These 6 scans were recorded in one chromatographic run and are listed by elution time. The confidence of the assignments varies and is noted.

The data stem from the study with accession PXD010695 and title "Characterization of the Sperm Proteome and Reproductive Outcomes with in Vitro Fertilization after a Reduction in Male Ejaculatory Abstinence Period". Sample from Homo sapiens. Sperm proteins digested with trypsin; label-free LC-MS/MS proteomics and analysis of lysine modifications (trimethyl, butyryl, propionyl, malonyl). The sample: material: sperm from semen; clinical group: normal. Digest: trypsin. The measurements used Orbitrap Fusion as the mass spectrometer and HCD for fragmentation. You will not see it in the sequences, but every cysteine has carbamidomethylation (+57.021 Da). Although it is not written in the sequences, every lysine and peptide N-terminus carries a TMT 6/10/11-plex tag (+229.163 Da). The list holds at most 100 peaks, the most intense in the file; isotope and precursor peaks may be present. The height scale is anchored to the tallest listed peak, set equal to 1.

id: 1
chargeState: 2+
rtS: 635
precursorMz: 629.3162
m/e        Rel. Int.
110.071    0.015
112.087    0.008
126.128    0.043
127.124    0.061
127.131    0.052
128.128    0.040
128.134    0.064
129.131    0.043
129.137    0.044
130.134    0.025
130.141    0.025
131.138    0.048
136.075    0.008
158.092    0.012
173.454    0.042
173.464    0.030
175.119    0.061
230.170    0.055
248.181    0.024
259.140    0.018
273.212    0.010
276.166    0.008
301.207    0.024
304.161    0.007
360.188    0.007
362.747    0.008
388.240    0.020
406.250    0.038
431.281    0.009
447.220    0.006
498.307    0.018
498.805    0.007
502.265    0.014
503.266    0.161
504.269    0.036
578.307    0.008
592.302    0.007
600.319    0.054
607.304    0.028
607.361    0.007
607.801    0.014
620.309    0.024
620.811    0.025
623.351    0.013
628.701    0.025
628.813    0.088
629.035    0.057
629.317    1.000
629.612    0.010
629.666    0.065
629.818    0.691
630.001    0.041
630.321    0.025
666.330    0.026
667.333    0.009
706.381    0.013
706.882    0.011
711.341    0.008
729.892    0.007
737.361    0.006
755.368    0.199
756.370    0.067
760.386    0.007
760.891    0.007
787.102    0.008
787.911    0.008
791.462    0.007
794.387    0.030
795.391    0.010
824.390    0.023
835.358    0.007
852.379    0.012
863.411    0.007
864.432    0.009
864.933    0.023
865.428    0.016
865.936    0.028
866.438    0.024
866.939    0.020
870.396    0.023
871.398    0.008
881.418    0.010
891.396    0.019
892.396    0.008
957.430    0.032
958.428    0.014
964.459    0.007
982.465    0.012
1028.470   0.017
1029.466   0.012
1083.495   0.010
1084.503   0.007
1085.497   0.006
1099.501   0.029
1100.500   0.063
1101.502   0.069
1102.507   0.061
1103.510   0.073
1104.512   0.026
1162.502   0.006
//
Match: ASN[Deamidated]YQSTTR
ID confidence: 99%
Theoretical neutral mass: 1256.6200 Da; Precursor error: -1.7 ppm; Share of listed intensity explained: 71%; Protein: Cilia- and flagella-associated protein 20 (CFAP20, Q9Y6A4); Neutral mass: 1256.618 Da
Marked peaks: 629.317 parent++, 629.818 parent++ M+1, 755.368 y6, 503.266 b3, 756.370 y6 M+1, 128.134 tag reporter, 175.119 y1, 127.124 tag reporter, 230.170 whole tag, 127.131 tag reporter, 131.138 tag reporter, 129.137 tag reporter, 129.131 tag reporter, 126.128 tag reporter, 128.128 tag reporter, 504.269 b3 M+1, 957.430 y8, 794.387 b5, 666.330 b4, 130.141 tag reporter, 130.134 tag reporter, 630.321 parent++ M+2, 620.811 parent-H2O++ M+1, 301.207 b1, 620.309 parent-H2O++, 870.396 y7, 388.240 b2, 259.140 y2-NH3, 958.428 y8 M+1, 852.379 y7-H2O, 158.092 y1-NH3, 982.465 b7, 795.391 b5 M+1, 273.212 a1, 881.418 b6, 667.333 b4 M+1, 871.398 y7 M+1, 112.087 immonium R-NH3, 276.166 y2, 136.075 immonium Y, 863.411 b6-H2O, 592.302 y5, 360.188 y3-NH3, 964.459 b7-H2O, 447.220 y4-NH3, 737.361 y6-H2O

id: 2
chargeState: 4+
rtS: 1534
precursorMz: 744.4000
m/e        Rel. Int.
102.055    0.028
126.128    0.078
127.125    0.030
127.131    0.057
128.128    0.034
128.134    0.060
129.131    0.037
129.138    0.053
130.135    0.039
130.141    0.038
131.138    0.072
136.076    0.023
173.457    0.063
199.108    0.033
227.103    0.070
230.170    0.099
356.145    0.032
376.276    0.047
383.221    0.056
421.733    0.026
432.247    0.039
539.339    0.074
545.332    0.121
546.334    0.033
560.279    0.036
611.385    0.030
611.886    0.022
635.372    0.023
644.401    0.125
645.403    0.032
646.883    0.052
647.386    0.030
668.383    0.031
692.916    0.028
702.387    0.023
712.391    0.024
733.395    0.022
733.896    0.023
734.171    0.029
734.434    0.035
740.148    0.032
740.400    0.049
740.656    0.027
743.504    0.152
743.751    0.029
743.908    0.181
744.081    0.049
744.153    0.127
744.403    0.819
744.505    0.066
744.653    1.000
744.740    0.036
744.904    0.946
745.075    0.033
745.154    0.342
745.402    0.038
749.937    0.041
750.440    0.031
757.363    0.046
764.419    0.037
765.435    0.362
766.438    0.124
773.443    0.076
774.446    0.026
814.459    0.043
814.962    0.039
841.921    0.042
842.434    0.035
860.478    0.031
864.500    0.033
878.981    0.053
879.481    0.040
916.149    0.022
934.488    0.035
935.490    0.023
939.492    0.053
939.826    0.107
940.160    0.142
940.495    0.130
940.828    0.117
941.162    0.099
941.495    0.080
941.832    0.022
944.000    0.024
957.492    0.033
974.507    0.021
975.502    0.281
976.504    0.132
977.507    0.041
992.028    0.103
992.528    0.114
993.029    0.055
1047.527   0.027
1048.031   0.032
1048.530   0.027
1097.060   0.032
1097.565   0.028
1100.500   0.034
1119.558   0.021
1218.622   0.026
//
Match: MAIVESDP[Oxidation]EEENYKVPEYK picked at isotope +1
ID confidence: 90%
Theoretical neutral mass: 2972.5297 Da; Share of listed intensity explained: 33%; Protein: Intermembrane lipid transfer protein VPS13A (VPS13A, Q96RL7); Neutral mass: 2973.571 Da (M+1 peak)
Marked peaks: 765.435 y4, 975.502 b7, 976.504 b7 M+1, 644.401 b4, 766.438 y4 M+1, 545.332 b3, 230.170 whole tag, 126.128 tag reporter, 773.443 b5, 539.339 y2, 131.138 tag reporter, 227.103 int(PE), 128.134 tag reporter, 127.131 tag reporter, 383.221 y4++, 878.981 y10++, 129.138 tag reporter, 376.276 y1, 814.459 y9++, 749.937 y8++, 977.507 b7 M+2, 879.481 y10++ M+1, 814.962 y9++ M+1, 432.247 b2, 130.135 tag reporter, 130.141 tag reporter, 129.131 tag reporter, 764.419 int(ENYK), 934.488 y11-H2O++, 128.128 tag reporter, 546.334 b3 M+1, 199.108 int(PE-CO), 957.492 b7-H2O, 864.500 y5, 645.403 b4 M+1, 750.440 y8++ M+1, 668.383 y3, 860.478 b6, 611.385 y6++, 127.125 tag reporter, 692.916 y7++, 102.055 immonium E, 774.446 b5 M+1, 136.076 immonium Y, 635.372 int(NYK), 611.886 y6++ M+1

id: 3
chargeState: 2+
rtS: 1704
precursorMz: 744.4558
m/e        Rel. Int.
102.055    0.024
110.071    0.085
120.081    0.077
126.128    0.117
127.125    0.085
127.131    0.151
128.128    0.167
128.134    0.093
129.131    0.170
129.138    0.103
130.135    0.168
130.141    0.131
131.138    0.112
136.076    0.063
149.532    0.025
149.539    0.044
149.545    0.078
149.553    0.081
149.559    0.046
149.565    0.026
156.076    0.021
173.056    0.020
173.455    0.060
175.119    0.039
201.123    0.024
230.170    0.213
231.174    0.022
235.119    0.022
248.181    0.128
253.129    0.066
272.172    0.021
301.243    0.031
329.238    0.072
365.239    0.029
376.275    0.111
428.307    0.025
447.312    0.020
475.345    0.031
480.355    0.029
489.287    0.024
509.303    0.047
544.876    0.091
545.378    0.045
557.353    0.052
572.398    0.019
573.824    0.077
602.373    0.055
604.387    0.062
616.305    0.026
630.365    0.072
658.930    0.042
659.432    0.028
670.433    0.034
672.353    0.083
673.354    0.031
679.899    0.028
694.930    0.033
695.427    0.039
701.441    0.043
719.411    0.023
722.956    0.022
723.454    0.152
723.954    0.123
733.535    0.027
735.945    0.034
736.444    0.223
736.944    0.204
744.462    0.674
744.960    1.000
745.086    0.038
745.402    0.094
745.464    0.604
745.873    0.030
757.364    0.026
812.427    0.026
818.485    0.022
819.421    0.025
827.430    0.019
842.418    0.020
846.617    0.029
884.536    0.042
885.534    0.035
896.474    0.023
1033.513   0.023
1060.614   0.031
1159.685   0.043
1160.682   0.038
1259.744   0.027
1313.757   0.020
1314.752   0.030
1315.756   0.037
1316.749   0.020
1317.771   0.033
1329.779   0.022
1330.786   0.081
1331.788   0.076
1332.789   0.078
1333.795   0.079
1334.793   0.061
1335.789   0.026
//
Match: VVEIVDEKV
ID confidence: 90%
Theoretical neutral mass: 1486.9012 Da; Precursor error: -2.8 ppm; Share of listed intensity explained: 55%; Protein: La-related protein 1 (LARP1, Q6PKG0); Neutral mass: 1486.897 Da
Marked peaks: 744.960 parent++ M+1, 744.462 parent++, 745.464 parent++ M+2, 230.170 whole tag, 129.131 tag reporter, 130.135 tag reporter, 128.128 tag reporter, 127.131 tag reporter, 130.141 tag reporter, 126.128 tag reporter, 131.138 tag reporter, 129.138 tag reporter, 128.134 tag reporter, 127.125 tag reporter, 329.238 b1, 604.387 y3, 557.353 b3, 1159.685 y8, 884.536 b6, 1160.682 y8 M+1, 885.534 b6 M+1, 735.945 parent-NH3++, 670.433 b4, 301.243 a1, 1060.614 y7, 475.345 y2, 428.307 b2, 102.055 immonium E, 719.411 y4, 231.174 whole tag M+1, 818.485 y5

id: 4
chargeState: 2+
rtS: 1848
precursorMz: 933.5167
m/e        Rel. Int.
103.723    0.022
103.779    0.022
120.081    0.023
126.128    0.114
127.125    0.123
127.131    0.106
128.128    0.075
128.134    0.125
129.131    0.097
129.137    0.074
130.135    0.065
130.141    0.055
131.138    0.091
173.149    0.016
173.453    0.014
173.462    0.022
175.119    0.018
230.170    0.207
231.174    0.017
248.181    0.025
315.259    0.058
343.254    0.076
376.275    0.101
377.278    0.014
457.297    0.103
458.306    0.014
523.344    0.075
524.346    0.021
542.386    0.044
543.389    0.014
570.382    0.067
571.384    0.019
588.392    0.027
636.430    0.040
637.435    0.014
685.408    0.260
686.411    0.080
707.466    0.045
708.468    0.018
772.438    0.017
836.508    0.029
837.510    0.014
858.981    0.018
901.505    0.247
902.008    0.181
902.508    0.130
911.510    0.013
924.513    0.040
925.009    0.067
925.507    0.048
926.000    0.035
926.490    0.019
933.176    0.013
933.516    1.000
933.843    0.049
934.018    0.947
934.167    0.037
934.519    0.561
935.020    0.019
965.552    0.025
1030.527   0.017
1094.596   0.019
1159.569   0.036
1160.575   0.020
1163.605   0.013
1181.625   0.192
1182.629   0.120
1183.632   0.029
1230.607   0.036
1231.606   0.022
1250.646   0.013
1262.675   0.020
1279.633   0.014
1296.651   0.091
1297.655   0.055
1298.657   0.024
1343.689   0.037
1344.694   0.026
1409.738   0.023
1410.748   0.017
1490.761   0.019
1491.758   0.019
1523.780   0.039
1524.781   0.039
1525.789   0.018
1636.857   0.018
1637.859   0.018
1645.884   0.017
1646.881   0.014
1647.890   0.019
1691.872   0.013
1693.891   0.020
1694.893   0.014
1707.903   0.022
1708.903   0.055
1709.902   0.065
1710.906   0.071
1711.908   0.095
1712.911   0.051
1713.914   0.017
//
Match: INLN[Deamidated]SEEEALFK
ID confidence: 99%
Theoretical neutral mass: 1865.0188 Da; Precursor error: +0.0 ppm; Share of listed intensity explained: 80%; Protein: L-lactate dehydrogenase C chain (LDHC, P07864); Neutral mass: 1865.019 Da
Marked peaks: 933.516 parent++, 934.018 parent++ M+1, 934.519 parent++ M+2, 685.408 b4, 230.170 whole tag, 1181.625 y8, 128.134 tag reporter, 127.125 tag reporter, 1182.629 y8 M+1, 126.128 tag reporter, 127.131 tag reporter, 457.297 b2, 376.275 y1, 129.131 tag reporter, 1296.651 y9, 131.138 tag reporter, 686.411 b4 M+1, 343.254 b1, 523.344 y2, 128.128 tag reporter, 129.137 tag reporter, 925.009 parent-NH3++, 570.382 b3, 130.135 tag reporter, 315.259 a1, 130.141 tag reporter, 1297.655 y9 M+1, 925.507 parent-NH3++ M+1, 707.466 y4, 542.386 a3, 924.513 parent-H2O++, 636.430 y3, 1524.781 y11 M+1, 1523.780 y11, 1343.689 b10, 1159.569 b8, 1230.607 b9, 1183.632 y8 M+2, 836.508 y5, 1344.694 b10 M+1, 965.552 y6, 1298.657 y9 M+2, 120.081 immonium F, 1409.738 y10, 1231.606 b9 M+1, 524.346 y2 M+1, 1160.575 b8 M+1, 1490.761 b11, 1491.758 b11 M+1, 935.020 parent++ M+3, 1094.596 y7, 571.384 b3 M+1, 708.468 y4 M+1, 1525.789 y11 M+2, 1410.748 y10 M+1, 1030.527 b7, 772.438 b5, 231.174 whole tag M+1, 1279.633 y9-NH3, 837.510 y5 M+1, 377.278 y1 M+1, 543.389 a3 M+1, 637.435 y3 M+1, 1163.605 y8-H2O

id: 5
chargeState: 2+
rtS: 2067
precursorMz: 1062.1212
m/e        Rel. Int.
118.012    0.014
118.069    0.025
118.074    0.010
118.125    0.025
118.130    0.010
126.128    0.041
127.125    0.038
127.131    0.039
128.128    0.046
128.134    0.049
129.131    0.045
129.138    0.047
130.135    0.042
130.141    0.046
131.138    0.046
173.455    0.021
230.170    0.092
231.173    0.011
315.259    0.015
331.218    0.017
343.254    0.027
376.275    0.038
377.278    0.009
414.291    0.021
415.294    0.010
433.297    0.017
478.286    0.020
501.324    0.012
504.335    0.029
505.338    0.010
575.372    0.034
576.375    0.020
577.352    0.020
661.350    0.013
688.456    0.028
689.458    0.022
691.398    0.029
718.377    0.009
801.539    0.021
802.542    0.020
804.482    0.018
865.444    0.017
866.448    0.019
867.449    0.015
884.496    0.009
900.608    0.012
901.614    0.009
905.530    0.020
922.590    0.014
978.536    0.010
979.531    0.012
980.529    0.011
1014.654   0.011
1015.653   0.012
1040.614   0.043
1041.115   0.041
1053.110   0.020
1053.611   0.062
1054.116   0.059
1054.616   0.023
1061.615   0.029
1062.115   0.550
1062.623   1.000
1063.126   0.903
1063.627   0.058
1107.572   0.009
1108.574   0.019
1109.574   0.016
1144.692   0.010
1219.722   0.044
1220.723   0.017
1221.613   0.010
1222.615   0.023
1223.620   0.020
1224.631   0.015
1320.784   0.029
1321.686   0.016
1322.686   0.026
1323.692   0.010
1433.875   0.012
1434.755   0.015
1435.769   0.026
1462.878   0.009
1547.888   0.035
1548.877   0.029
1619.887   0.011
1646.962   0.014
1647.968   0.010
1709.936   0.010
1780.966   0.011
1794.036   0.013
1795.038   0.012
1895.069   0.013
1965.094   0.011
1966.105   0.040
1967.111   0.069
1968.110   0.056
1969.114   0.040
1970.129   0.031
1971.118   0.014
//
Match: LASCGFLENVILAQK picked at isotope +2
ID confidence: 55%
Lower-ranked matches: LASCGFLEN[Deamidated]VILAQK picked at isotope +1 [35%]
The 1 Da shift has two readings: isotope or deamidation.
Protein: Dynein axonemal heavy chain 8 (DNAH8, Q96JB1); Neutral mass: 2122.228 Da (M+2 peak)
Marked peaks, taking the likeliest candidate: 230.170 whole tag, 128.134 tag reporter, 129.138 tag reporter, 128.128 tag reporter, 130.141 tag reporter, 131.138 tag reporter, 129.131 tag reporter, 130.135 tag reporter, 126.128 tag reporter, 127.131 tag reporter, 376.275 y1, 127.125 tag reporter, 575.372 y3, 504.335 y2, 688.456 y4, 343.254 b1, 1222.615 b9 M+1, 689.458 y4 M+1, 801.539 y5, 414.291 b2, 576.375 y3 M+1, 802.542 y5 M+1, 1223.620 b9 M+2, 866.448 b6 M+1, 1108.574 b8 M+1, 865.444 b6, 1109.574 b8 M+2, 1224.631 b9 M+3, 315.259 a1, 867.449 b6 M+2, 661.350 b4, 979.531 b7 M+1, 900.608 y6, 1015.653 y7 M+1, 501.324 b3, 1014.654 y7, 231.173 whole tag M+1, 980.529 b7 M+2, 505.338 y2 M+1, 978.536 b7, 415.294 b2 M+1, 1221.613 b9, 1107.572 b8, 901.614 y6 M+1, 377.278 y1 M+1, 718.377 b5

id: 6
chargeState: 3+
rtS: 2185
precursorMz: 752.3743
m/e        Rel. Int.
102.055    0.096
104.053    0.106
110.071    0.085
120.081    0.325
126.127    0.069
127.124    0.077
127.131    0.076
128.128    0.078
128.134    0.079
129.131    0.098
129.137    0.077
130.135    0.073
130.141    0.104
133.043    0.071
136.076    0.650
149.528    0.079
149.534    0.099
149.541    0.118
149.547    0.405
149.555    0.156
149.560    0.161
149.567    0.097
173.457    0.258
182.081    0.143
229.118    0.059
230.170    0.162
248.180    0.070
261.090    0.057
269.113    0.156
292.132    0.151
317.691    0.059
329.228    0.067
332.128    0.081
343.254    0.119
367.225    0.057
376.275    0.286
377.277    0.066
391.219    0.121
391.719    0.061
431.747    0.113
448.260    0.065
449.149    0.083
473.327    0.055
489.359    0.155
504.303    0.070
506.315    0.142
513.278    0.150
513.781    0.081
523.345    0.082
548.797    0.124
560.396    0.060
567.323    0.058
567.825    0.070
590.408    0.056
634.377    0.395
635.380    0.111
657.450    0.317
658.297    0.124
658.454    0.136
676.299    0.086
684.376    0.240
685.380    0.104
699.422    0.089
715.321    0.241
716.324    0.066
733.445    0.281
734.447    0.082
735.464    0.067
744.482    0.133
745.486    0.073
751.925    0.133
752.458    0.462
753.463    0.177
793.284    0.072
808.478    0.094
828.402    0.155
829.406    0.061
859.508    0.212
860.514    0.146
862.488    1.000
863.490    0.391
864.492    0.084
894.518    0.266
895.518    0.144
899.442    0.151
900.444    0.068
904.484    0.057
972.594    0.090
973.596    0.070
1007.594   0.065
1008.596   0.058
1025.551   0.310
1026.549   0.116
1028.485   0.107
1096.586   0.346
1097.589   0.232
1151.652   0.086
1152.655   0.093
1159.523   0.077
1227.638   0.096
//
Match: LYQVEYAMEAIGHAGTCL
ID confidence: 99%
Theoretical neutral mass: 2254.0965 Da; Precursor error: +2.0 ppm; Share of listed intensity explained: 48%; Protein: Proteasome subunit alpha type-4 (PSMA4, P25789); Neutral mass: 2254.101 Da
Marked peaks: 862.488 b5, 136.076 immonium Y, 634.377 b3, 863.490 b5 M+1, 1096.586 b7, 1025.551 b6, 733.445 b4, 715.321 y7, 1097.589 b7 M+1, 230.170 whole tag, 828.402 y8, 292.132 y2, 899.442 y9, 506.315 b2, 658.297 y6, 343.254 b1, 1026.549 b6 M+1, 635.380 b3 M+1, 1028.485 y10, 104.053 immonium M, 130.141 tag reporter, 129.131 tag reporter, 102.055 immonium E, 1227.638 b8, 110.071 immonium H, 864.492 b5 M+2, 734.447 b4 M+1, 332.128 int(AME), 128.134 tag reporter, 128.128 tag reporter, 129.137 tag reporter, 1159.523 y11, 127.124 tag reporter, 127.131 tag reporter, 130.135 tag reporter, 133.043 immonium C(cam), 126.127 tag reporter, 900.444 y9 M+1, 716.324 y7 M+1, 829.406 y8 M+1